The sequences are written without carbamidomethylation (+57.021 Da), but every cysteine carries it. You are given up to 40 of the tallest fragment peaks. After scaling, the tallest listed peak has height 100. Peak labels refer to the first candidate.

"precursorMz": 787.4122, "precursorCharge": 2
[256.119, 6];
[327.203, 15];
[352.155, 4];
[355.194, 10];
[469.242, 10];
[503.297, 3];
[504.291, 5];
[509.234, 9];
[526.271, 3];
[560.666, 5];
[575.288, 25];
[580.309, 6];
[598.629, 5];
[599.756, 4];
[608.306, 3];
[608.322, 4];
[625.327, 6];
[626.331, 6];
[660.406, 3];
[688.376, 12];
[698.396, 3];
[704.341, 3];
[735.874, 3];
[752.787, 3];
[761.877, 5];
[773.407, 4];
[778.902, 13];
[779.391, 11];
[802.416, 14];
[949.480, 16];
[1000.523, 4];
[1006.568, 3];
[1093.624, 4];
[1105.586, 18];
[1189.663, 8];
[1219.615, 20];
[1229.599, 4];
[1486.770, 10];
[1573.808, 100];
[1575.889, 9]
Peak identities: 575.288 y(6) | 688.376 y(7) | 802.416 y(8) | 949.480 y(9) | 1105.586 y(11) | 1219.615 y(12) | 1486.770 y(15) | 355.194 b(4) | 469.242 b(5) | 526.271 b(6) | 625.327 b(7) | 509.234 b(6)-17 | 608.306 b(7)-17 | 327.203 a(4) | 778.902 parent-17^2 | 1573.808 parent
Proposed sequence: SPAVNGVFNLGSGQAR (0.90)
Molecular formula: C67H108N22O22
Calculated mass: 1572.8009 Da
Bond coverage: 8 of 15
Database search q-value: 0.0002
Organism: Caulobacter vibrioides
Precursor neutral mass: 1572.810 Da
Stretches of unproven order: P2-V4, G11-R16

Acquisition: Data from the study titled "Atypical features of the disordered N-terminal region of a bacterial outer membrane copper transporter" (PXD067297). Origin (species): Caulobacter vibrioides NA1000. Sample conditions: strain: NA1000; medium: PYE. Digestion of the proteins employed trypsin. Measured on timsTOF Pro.